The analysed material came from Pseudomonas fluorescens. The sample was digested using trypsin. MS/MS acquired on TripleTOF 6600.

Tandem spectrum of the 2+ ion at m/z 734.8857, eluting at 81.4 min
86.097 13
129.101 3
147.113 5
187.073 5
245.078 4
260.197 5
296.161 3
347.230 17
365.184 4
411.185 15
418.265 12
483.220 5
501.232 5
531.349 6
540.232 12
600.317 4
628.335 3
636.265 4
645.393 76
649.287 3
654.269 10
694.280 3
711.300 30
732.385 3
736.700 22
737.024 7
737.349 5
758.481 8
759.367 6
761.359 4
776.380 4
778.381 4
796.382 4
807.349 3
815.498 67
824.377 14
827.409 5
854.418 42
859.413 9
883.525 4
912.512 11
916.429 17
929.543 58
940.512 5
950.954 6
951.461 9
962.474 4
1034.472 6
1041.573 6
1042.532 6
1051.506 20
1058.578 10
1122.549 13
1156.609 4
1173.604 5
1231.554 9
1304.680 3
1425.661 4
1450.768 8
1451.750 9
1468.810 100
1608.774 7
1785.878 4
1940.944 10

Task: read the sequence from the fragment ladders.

The neutral mass of the precursor (m/z 734.8857, 2+) is 1467.757 Da.

The y-ion series, read from the C-terminus, with a start of 19.018 (water plus a proton):
y1 147.113: +128.095 = K
y2 260.197: +113.084 = L/I
y3 347.230: +87.033 = S
y4 418.265: +71.035 = A
y5 531.349: +113.084 = L/I
y6 645.393: +114.044 = N
y7 758.481: +113.088 = L/I
y8 815.498: +57.017 = G
y9 929.543: +114.045 = N
y10 1058.578: +129.035 = E
y11 1173.604: +115.026 = D
What remains between the final y ion and the whole peptide (MH+)? 295.16 = an unresolved gap

With a proton (1.007) as the starting point, the b ladder from the N-terminus reads:
b ion 296.161: +295.154 = an unresolved gap
b ion 411.185: +115.024 = D
b ion 540.232: +129.047 = E
b ion 654.269: +114.037 = N
b ion 711.300: +57.031 = G
b ion 824.377: +113.077 = L/I
b ion 1051.506: +227.129 = a gap (could be A + R, or L/I + N, or Q + V, in either order)
b ion 1122.549: +71.043 = A
From the final b ion to the whole peptide (MH+ minus water): 328.20 = an unresolved gap

Partial sequence: [295.154 Da]DENGLNLASLK. Any L could be I.

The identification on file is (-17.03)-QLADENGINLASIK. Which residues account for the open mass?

295.154: (-17.03)-QLA, 295.153 by calculation
The whole peptide comes to 1467.757 Da, against 1467.757 measured.

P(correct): 0.99
Ion assignments:
147.113  y1
260.197  y2
347.230  y3
418.265  y4
531.349  y5
645.393  y6
758.481  y7
815.498  y8
929.543  y9
1058.578  y10
1173.604  y11
296.161  b3
411.185  b4
540.232  b5
654.269  b6
711.300  b7
824.377  b8
1051.506  b10
1122.549  b11
129.101  y1-H2O
912.512  y9-NH3
1041.573  y10-NH3
636.265  b6-H2O
694.280  b7-NH3
807.349  b8-NH3
1034.472  b10-NH3
796.382  a8
187.073  int. AD
245.078  int. DE
86.097  immonium L/I